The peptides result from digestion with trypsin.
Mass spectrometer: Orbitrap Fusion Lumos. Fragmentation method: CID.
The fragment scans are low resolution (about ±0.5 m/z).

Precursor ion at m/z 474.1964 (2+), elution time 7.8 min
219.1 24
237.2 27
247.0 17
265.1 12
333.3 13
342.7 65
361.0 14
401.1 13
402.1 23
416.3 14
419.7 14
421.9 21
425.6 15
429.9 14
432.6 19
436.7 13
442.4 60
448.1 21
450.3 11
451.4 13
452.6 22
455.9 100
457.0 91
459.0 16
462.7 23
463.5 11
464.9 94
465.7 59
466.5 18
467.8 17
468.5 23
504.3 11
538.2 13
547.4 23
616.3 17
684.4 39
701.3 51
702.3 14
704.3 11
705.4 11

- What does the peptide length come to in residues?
  Residues: 7.

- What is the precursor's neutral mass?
  Neutral mass = 2 × (m/z − 1.00728) = 946.378 Da.

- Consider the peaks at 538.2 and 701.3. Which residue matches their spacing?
  The spacing comes out at 163.1. That corresponds to tyrosine (Y), residue mass 163.1.

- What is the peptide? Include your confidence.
  M[Oxidation]VYDM[Oxidation]EK
Probability: 0.95

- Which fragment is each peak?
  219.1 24 a2
237.2 27 unassigned
247.0 17 b2
265.1 12 unassigned
333.3 13 unassigned
342.7 65 unassigned
361.0 14 unassigned
401.1 13 unassigned
402.1 23 unassigned
416.3 14 unassigned
419.7 14 unassigned
421.9 21 unassigned
425.6 15 unassigned
429.9 14 unassigned
432.6 19 unassigned
436.7 13 unassigned
442.4 60 unassigned
448.1 21 unassigned
450.3 11 unassigned
451.4 13 unassigned
452.6 22 unassigned
455.9 100 unassigned
457.0 91 unassigned
459.0 16 unassigned
462.7 23 unassigned
463.5 11 unassigned
464.9 94 precursor-18^2
465.7 59 unassigned
466.5 18 unassigned
467.8 17 unassigned
468.5 23 unassigned
504.3 11 unassigned
538.2 13 y4
547.4 23 unassigned
616.3 17 unassigned
684.4 39 unassigned
701.3 51 y5
702.3 14 y5 isotope
704.3 11 unassigned
705.4 11 unassigned

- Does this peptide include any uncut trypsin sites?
  No missed sites.

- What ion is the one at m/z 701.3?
  m/z 701.3 represents y5, namely the last 5 residues (YDMEK), charge 1+.